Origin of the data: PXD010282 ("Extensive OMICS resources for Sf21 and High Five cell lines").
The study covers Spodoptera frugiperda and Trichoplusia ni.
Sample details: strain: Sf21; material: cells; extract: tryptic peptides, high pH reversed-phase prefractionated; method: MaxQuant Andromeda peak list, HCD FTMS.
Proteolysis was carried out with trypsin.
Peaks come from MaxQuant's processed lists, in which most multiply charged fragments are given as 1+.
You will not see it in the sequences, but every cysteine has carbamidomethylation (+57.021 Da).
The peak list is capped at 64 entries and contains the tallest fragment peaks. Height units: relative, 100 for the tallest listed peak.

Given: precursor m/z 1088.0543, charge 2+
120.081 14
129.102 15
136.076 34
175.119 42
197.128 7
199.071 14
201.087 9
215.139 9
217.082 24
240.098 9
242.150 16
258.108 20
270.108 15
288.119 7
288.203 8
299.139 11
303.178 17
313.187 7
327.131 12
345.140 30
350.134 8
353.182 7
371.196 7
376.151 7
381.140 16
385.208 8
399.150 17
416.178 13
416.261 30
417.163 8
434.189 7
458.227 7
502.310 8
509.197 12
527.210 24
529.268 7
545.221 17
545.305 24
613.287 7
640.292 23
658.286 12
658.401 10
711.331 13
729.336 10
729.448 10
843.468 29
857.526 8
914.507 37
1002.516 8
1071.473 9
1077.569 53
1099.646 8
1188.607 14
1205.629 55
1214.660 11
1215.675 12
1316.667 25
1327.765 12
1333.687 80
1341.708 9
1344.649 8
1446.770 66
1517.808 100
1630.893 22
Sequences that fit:
1. EASEQIALQQYANALELQR (prob. 99%)
Formula: C93H151N27O33
Error: -1.2 ppm
Matched intensity: 78%
Backbone bonds with an ion: 15 of 18
Observed mass: 2174.094 Da
Residues whose order the peaks leave open: E1-A2, N13-L15
Labelled peaks:
mz,ion
136.08,immonium Y
175.12,y1
199.07,internal-SE-H2O
201.09,b2
217.08,internal-SE
240.10,internal-EQ-H2O
242.15,internal-QI
258.11,internal-EQ
270.11,b3-H2O
288.12,b3
303.18,y2
313.19,internal-QIA
327.13,internal-SEQ-H2O
345.14,internal-SEQ
353.18,internal-EQI-H2O
371.20,internal-EQI
399.15,b4-H2O
416.18,internal-ASEQ
416.26,y3
417.16,b4
458.23,internal-SEQI
527.21,b5-H2O
545.22,b5
545.31,y4
640.29,b6-H2O
711.33,b7-H2O
729.34,b7
843.47,y7
914.51,y8
1077.57,y9
1188.61,y10-NH3
1205.63,y10
1316.67,y11-NH3
1333.69,y11
1446.77,y12
1517.81,y13
1630.89,y14